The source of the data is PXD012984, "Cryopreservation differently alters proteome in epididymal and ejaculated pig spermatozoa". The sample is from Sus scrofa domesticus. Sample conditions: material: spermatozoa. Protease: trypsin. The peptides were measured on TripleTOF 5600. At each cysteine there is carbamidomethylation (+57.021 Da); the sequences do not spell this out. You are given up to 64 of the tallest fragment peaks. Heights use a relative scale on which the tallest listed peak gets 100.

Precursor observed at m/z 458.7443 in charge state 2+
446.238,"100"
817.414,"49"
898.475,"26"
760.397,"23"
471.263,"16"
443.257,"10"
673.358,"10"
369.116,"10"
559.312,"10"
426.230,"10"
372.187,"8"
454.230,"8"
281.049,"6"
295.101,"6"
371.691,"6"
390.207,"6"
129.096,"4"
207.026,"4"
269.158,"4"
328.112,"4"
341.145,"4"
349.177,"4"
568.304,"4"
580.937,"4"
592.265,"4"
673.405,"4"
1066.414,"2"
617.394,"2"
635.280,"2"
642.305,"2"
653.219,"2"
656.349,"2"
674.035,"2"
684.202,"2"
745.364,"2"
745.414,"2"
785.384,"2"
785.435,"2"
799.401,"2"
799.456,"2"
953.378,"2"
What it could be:
#1 VGSNLPSSR | 99%
Modifications: none
Formula: C37H65N13O14
Calculated mass: 915.4774 Da
Error: -3.6 ppm
Explained intensity: 68%
Cleavages seen: 6 of 8
Stretches of unproven order: S7-R9
Ion assignments: 341.15 b4-17, 349.18 y3, 371.69 y7-18^2, 372.19 y7-17^2, 443.26 a5, 446.24 y4, 454.23 b5-17, 471.26 b5, 559.31 y5, 568.30 b6, 656.35 y6-17, 673.36 y6, 760.40 y7, 799.40 y8-18, 817.41 y8